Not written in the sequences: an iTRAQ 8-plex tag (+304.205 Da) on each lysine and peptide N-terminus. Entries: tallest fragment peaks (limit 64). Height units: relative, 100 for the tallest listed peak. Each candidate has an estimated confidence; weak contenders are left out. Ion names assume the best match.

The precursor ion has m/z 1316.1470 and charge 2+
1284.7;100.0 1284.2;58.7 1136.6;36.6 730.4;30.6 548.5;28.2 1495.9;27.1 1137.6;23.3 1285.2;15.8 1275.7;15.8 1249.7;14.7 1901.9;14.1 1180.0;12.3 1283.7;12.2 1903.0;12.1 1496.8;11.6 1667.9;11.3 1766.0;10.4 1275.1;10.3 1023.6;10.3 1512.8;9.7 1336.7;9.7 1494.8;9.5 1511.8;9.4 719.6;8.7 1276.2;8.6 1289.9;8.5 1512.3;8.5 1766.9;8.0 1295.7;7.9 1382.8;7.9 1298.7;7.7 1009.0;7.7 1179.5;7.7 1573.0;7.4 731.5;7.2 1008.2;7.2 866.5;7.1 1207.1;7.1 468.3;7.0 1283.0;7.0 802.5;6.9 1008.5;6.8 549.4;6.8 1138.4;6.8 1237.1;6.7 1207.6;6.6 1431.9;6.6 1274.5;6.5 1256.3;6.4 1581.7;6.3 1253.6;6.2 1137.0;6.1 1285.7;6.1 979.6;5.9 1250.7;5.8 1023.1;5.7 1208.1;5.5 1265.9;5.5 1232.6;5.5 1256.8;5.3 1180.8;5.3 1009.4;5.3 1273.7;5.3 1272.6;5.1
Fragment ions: 548.5 y2, 719.6 y4, 866.5 y5, 979.6 y6, 1295.7 y10, 1382.8 y11, 1495.9 y12, 1667.9 y14, 1901.9 y16, 1009.0 y17++, 468.3 b1, 730.4 b3, 1136.6 b7, 1249.7 b8, 1336.7 b9, 1494.8 b11, 1581.7 b12, 1766.0 b14, 1232.6 b8-NH3, 549.4 y2 13C, 731.5 b3 13C, 1250.7 b8 13C, 1496.8 y12 13C, 1766.9 b14 13C, 1903.0 y16 13C
Suggested sequence: YFDSFGDLSSASAIM[+15.9949]GNPK, 99%
PTMs: oxidation on M15
Theoretical neutral mass: 2630.3148 Da
Error: -13.4 ppm
Bond coverage: 13 of 18
Observed mass: 2630.279 Da
Residues the ladder does not order: S4-F5, G6-D7, S10-A11, G16-N17, P18-K19

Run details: The sample derives from Rattus norvegicus. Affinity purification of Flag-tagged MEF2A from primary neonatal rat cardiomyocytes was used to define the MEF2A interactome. Proteolysis was carried out with trypsin. Instrument = Orbitrap Fusion; fragmentation = CID. Fragment m/z values are accurate only to about 0.5.